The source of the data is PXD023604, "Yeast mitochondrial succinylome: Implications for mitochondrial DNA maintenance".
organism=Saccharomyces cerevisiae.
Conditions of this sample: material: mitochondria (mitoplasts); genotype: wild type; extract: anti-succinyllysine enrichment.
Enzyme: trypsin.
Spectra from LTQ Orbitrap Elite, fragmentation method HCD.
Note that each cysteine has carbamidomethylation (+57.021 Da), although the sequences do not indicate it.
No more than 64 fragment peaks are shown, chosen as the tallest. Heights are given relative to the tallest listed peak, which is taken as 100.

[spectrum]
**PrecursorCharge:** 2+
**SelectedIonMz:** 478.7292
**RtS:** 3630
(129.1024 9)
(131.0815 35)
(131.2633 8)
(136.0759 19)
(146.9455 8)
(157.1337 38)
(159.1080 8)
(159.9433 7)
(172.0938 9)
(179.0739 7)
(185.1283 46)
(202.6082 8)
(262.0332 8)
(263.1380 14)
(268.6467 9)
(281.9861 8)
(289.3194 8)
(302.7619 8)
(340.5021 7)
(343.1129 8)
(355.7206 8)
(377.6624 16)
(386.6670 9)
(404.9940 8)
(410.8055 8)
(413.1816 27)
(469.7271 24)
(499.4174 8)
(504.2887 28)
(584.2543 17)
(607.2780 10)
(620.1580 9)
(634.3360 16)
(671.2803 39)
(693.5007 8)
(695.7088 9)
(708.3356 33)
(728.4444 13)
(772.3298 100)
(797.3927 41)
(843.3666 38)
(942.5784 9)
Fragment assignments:
* 584.2543 = y4
* 671.2803 = y5 +S
* 772.3298 = y6 +T
* 386.6670 = y6^2
* 843.3666 = y7 +A
* 185.1283 = b2 +LA
* 708.3356 = y6-CH4SO
* 377.6624 = y6-H2O^2
* 413.1816 = y7-H2O^2
* 157.1337 = a2
* 469.7271 = parent-H2O^2
Leading candidate: LATSDM[+15.9949]FR (confidence 98%)
Modifications: oxidation on M6
Monoisotopic mass: 955.4433 Da
Error: +0.6 ppm
Bond coverage: 4 of 7
Precursor neutral mass: 955.444 Da
Residues the ladder does not order: D5-R8